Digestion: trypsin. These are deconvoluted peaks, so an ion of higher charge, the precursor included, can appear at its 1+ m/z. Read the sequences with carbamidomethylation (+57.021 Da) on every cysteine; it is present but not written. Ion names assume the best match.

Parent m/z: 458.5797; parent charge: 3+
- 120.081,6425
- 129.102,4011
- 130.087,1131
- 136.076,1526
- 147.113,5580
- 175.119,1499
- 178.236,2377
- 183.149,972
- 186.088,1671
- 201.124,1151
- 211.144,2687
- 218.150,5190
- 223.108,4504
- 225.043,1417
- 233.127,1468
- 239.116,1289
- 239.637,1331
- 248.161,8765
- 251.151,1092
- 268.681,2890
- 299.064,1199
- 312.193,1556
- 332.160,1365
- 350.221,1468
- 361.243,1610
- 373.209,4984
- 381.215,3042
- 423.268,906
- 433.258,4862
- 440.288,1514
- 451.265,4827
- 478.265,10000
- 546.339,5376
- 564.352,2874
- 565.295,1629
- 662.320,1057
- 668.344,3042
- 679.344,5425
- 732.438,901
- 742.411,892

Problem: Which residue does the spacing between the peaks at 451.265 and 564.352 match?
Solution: Measured gap 113.087 versus residue mass 113.084: a match to leucine or isoleucine (L/I).

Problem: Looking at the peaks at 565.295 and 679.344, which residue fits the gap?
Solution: A residue mass of 114.043, that of asparagine (N), matches the observed gap of 114.049.

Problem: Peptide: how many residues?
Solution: 12 residues in total.

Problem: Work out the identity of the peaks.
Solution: 129.102: y1-H2O, 130.087: y1-NH3, 136.076: immonium Y, 147.113: y1, 201.124: y2-NH3, 218.150: y2, 239.116: int. HT, 239.637: y4++, 251.151: int. IH, 332.160: int. PYA, 350.221: b3, 381.215: y3, 433.258: b4-H2O, 451.265: b4, 478.265: y4, 546.339: b5-H2O, 564.352: b5, 565.295: y5, 662.320: y6-NH3, 679.344: y6

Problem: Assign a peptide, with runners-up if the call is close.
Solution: VIHTIMNSPYAK
Assignment confidence: very strong, 99%

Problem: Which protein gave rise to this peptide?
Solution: Tubulin gamma chain (LOC118275941, A0A2H1W935, Spodoptera frugiperda), residues 73 to 84; it is shared, with other genes numbering 1.

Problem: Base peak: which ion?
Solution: Peak m/z 478.265 -> y4: the last 4 residues (PYAK), charge 1+.